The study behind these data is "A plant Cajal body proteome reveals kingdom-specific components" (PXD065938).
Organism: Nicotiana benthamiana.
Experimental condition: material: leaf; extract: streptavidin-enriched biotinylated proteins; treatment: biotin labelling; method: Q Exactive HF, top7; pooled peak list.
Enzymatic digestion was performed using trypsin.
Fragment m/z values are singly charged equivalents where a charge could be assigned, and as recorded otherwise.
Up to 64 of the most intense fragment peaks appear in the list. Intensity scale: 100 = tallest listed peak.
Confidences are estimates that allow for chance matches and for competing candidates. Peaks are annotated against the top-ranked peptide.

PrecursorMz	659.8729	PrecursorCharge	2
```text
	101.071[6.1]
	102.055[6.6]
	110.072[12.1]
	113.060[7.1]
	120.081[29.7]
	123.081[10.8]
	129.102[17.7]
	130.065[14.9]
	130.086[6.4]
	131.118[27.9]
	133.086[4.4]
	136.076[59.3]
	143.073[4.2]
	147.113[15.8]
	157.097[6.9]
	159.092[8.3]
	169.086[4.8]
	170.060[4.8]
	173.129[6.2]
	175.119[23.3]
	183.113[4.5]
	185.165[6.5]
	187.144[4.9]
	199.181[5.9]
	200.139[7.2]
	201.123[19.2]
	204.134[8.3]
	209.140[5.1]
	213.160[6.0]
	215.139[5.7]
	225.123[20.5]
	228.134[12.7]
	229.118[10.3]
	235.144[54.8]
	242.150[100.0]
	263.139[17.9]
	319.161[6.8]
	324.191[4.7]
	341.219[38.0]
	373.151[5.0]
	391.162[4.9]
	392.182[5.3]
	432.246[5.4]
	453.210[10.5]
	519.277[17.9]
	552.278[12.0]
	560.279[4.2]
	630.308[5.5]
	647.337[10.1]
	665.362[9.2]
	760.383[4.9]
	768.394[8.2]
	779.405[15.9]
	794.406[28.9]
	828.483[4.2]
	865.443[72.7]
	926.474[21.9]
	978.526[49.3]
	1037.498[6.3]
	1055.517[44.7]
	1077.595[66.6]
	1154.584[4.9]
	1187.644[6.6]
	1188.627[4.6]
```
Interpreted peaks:
ion	m/z
y1	147.113
y2	204.134
y3	319.161
y4	432.246
y5	519.277
y6	647.337
y7	794.406
y8	865.443
y9	978.526
y10	1077.595
b2	242.150
b3	341.219
y1-18	129.102
y1-17	130.086
y6-17	630.308
y11-18	1187.644
y11-17	1188.627
b2-17	225.123
b3-17	324.191
internal SL-28	173.129
internal SL-18	183.113
internal VI-28	185.165
internal QV-28	200.139
internal SL	201.123
internal VI	213.160
internal QV	228.134
internal LD	229.118
Imm-Q	101.071
Imm-F	120.081
First choice: IQVIAFQSLDGK, very strong
Modified residues: none
Calculated mass: 1317.7293 Da
Share of listed intensity explained: 57%
Source protein: Uncharacterized protein LOC104243764 (LOC104243764, A0A1U7Y5S4)
Neutral mass: 1317.731 Da
Order taken from the database: I1-Q2